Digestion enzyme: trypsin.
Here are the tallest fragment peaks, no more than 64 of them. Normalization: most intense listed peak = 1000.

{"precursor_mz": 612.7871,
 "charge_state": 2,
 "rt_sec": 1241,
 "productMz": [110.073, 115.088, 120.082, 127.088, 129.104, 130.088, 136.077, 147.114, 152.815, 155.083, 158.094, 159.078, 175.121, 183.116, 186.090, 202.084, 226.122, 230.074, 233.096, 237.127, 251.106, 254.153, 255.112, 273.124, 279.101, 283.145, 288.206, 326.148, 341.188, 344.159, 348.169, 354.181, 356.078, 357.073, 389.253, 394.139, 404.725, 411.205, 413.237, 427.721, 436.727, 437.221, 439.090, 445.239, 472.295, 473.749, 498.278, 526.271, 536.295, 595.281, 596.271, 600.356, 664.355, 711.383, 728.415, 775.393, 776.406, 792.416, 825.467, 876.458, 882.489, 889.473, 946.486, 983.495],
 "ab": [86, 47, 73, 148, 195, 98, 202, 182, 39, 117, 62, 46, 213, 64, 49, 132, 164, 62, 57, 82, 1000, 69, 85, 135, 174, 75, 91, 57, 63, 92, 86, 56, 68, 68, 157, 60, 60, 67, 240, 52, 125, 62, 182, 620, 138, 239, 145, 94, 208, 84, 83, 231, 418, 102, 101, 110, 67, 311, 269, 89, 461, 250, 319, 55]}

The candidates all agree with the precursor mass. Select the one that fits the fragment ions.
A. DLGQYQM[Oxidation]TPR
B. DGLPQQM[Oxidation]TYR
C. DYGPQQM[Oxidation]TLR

Candidate C. Counting the matched b and y ions gives 1 for A, 1 for B and 11 for C.

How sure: 0.99
What each peak is:
175.121	y1
288.206	y2
389.253	y3
536.295	y4
664.355	y5
792.416	y6
889.473	y7
445.239	y7(2+)
946.486	y8
473.749	y8(2+)
279.101	b2
158.094	y1-NH3
472.295	y4-CH4SO
600.356	y5-CH4SO
728.415	y6-CH4SO
775.393	y6-NH3
825.467	y7-CH4SO
413.237	y7-CH4SO(2+)
436.727	y7-NH3(2+)
882.489	y8-CH4SO
251.106	a2
127.088	internal GP-CO
155.083	internal GP
226.122	internal PQ
283.145	internal GPQ
354.181	internal PQQ
411.205	internal GPQQ
136.077	imm. Y